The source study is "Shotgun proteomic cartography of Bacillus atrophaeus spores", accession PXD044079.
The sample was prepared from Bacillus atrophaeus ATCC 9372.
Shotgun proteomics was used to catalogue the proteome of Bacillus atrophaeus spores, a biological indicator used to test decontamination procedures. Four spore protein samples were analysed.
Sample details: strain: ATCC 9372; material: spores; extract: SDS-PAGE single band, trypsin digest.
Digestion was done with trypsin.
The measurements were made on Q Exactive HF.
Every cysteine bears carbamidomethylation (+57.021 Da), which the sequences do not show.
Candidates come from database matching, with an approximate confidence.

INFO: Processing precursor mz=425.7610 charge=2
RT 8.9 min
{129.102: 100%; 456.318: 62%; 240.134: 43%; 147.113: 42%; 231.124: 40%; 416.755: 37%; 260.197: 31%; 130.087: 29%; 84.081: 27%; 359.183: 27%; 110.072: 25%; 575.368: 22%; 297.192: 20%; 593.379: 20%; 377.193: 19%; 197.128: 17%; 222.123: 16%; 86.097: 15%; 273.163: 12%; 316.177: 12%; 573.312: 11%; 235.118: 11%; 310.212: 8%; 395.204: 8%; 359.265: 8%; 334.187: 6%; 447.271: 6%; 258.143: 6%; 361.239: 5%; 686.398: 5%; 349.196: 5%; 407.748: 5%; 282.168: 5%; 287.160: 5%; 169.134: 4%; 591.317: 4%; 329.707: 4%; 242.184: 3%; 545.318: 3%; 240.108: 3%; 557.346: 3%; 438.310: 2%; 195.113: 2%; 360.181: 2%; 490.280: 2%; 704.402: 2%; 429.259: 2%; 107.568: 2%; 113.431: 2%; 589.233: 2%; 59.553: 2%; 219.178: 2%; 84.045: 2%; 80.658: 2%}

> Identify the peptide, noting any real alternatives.
EKHPVIK
Confidence: very strong, 99%

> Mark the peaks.
ion	m/z
E-H2O immonium	84.045
K-NH3 immonium	84.081
L/I immonium	86.097
H immonium	110.072
y(1)-H2O	129.102
y(1)-NH3	130.087
y(1)	147.113
internal PV-CO	169.134
internal PV	197.128
internal HP	235.118
b(2)-H2O	240.134
y(2)-H2O	242.184
b(2)	258.143
y(2)	260.197
b(5)-H2O++	287.160
y(5)++	297.192
internal PVI	310.212
internal HPV	334.187
y(3)	359.265
y(6)++	361.239
b(3)-H2O	377.193
b(3)	395.204
prec-H2O++	416.755
y(4)-H2O	438.310
internal HPVI	447.271
y(4)	456.318
b(5)-H2O	573.312
b(5)	591.317
y(5)	593.379
b(6)-H2O	686.398
b(6)	704.402

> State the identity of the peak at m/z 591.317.
m/z 591.317: b(5), the first 5 residues (EKHPV), charge 1+.

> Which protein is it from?
Oxalate decarboxylase (BATR1942_14555, A0ABN3ZFJ5), residues 374 to 380.

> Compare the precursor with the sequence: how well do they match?
Computed m/z 425.7609, giving +0.2 ppm error.

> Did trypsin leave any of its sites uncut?
Cleavage was missed after K2, for a total of 1.